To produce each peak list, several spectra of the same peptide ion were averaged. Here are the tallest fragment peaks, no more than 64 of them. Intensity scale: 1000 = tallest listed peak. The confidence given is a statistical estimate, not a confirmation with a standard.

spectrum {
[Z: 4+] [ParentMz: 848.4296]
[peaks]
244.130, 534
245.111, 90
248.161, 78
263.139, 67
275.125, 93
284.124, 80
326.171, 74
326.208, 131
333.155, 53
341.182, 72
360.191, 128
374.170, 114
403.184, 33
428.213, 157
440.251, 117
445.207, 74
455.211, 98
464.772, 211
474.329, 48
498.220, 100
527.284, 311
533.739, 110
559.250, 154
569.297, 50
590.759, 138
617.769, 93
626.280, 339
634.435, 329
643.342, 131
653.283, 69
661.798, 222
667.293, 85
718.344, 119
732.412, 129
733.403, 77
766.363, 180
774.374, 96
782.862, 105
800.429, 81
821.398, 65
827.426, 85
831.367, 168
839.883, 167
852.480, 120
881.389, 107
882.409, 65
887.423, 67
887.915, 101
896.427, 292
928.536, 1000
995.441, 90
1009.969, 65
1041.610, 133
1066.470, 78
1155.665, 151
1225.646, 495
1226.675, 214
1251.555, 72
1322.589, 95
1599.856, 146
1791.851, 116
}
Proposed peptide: HHQTYVN[+0.9840]NANAALENLPEFANLPVEELITK
Assignment confidence: moderate, 80%
Alternative assignments: HHQTYVNN[+0.9840]ANAALENLPEFANLPVEELITK (very low, 20%)
The site of the modification is ambiguous.
Explained peaks for the first candidate: y8 = 928.536 | b11^2 = 626.280 | b16^2 = 896.427 | b12^2 = 661.798 | y8^2 = 464.772 | b6 = 766.363 | b15-17^2 = 831.367 | b15^2 = 839.883 | internal-ALEN = 428.213 | internal-PEFAN = 559.250 | y10 = 1155.665 | y14 = 1599.856 | b10^2 = 590.759 | y9 = 1041.610 | y6 = 732.412 | b13^2 = 718.344 | b16 = 1791.851 | internal-PEF = 374.170 | b9^2 = 533.739 | b7 = 881.389 | b14^2 = 782.862 | b16-17^2 = 887.915 | b8^2 = 498.220 | internal-PVEE = 455.211 | b12 = 1322.589 | b2 = 275.125 | b11-17^2 = 617.769 | b8 = 995.441 | b5 = 667.293 | y14^2 = 800.429 | b9 = 1066.470 | y2 = 248.161 | internal-PVE = 326.171 | internal-PEFA = 445.207 | b11 = 1251.555 | b12-17^2 = 653.283 | internal-YV = 263.139 | b16-18^2 = 887.423 | internal-FAN = 333.155 | y4 = 474.329 | b3 = 403.184

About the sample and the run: Sample origin: Escherichia coli. Fragmentation by HCD.